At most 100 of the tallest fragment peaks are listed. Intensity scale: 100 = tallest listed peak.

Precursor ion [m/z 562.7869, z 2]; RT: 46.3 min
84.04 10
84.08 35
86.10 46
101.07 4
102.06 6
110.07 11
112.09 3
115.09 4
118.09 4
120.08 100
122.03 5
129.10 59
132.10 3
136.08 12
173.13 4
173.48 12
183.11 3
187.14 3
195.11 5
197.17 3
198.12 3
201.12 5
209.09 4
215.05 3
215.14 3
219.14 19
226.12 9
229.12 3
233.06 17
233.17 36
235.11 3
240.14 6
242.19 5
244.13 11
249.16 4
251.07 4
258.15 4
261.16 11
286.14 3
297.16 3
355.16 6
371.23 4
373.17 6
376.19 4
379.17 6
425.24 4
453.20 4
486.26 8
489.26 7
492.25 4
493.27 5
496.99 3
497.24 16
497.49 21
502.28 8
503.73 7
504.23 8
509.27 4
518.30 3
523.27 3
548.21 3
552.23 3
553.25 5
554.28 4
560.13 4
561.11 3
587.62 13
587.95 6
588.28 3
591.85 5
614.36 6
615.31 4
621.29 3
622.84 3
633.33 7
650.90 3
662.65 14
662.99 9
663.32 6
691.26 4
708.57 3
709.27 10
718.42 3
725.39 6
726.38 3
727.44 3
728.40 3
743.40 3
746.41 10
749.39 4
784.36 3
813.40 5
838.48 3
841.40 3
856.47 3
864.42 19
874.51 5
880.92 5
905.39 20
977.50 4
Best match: FLDKELKEC [almost certain]
Formula: C50H81N11O16S
Mass error: +0.8 ppm
Bond coverage: 8 of 8
From protein: Integrator complex subunit 9 (INTS9, Q9NV88)
Position in protein: 63-71
Fragment matches: 120.08 -> F immonium; 86.10 -> L/I immonium; 233.17 -> a2+; 84.08 -> K-NH3 immonium; 864.42 -> y7+; 233.06 -> y2-H2O+; 244.13 -> b4-NH3++; 261.16 -> b2+; 746.41 -> b6+; 84.04 -> E-H2O immonium; 486.26 -> int. LDKE; 502.28 -> b8++; 633.33 -> b5+; 489.26 -> y8++; 379.17 -> y3+; 373.17 -> int. DKE; 102.06 -> E immonium; 355.16 -> int. DKE-H2O; 493.27 -> b8-H2O++; 874.51 -> b7+; 122.03 -> y1+; 554.28 -> parent-NH3++; 977.50 -> y8+; 376.19 -> b3+; 492.25 -> y4+; 371.23 -> int. KEL; 251.07 -> y2+; 749.39 -> y6+; 615.31 -> b5-H2O+; 728.40 -> b6-H2O+; 621.29 -> y5+; 718.42 -> a6+

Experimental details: Organism(s): Homo sapiens. Sample conditions: run type: fraction series; strain: SK-N-MC expressing HLA-A*02:01; material: cells; health: Ewing sarcoma; treatment: interferon gamma; dose: 100 IU/mL; time: 24 h; extract: HLA class I peptides (bb7.2 immunoprecipitation); fraction: 7. Prep note: protease digestion skipped. Fragmentation was carried out by HCD, with Orbitrap Fusion as the instrument.